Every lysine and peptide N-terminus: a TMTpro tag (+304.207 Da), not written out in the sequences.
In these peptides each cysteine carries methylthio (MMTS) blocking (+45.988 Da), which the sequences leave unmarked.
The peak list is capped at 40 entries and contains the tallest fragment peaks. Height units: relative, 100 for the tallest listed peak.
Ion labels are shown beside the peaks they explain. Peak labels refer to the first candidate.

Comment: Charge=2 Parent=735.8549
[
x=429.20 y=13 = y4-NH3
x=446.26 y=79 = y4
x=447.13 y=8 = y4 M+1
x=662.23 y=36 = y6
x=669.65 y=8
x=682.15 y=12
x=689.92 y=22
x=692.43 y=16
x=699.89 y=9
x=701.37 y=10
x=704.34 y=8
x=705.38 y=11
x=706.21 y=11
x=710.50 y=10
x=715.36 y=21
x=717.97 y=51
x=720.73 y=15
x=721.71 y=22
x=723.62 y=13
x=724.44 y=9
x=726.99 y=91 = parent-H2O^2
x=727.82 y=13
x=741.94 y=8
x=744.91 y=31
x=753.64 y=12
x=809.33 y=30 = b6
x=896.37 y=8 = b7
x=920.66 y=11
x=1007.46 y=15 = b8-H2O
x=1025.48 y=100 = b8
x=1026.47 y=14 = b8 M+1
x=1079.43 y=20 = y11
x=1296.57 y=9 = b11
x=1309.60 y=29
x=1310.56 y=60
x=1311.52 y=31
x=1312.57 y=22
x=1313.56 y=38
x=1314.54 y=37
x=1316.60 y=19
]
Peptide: SGSGSESEPSSR
P(correct): 90%
Modifications: only the fixed ones | Monoisotopic mass: 1469.6919 Da | Error: +2.3 ppm | Matched intensity: 43% | Source protein: Segment polarity protein dishevelled homolog DVL-2 (DVL2, O14641) | Residues: 616-627 | Organism: Homo sapiens | Neutral mass: 1469.695 Da | Residues the ladder does not order: G2-E6, P9-S11

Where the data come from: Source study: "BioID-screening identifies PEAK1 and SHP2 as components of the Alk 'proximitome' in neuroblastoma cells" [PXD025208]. Species: Homo sapiens. The study used BioID proximity labelling to identify proteins near the receptor tyrosine kinase ALK in neuroblastoma cells. Cells expressing inducible ALK-BirA* fusions were stimulated with ALKAL ligands with or without the ALK inhibitor lorlatinib. Biotinylated proteins were pulled down and quantified by TMT multiplexing. Conditions of this sample: strain: neuroblastoma cell line expressing inducible ALK-BirA*; material: cells; extract: streptavidin pull-down of biotinylated proteins. Digestion: trypsin. The instrument was Orbitrap Fusion Lumos, and the fragmentation method was CID. Fragment masses are of low resolution, good to about 0.5 m/z.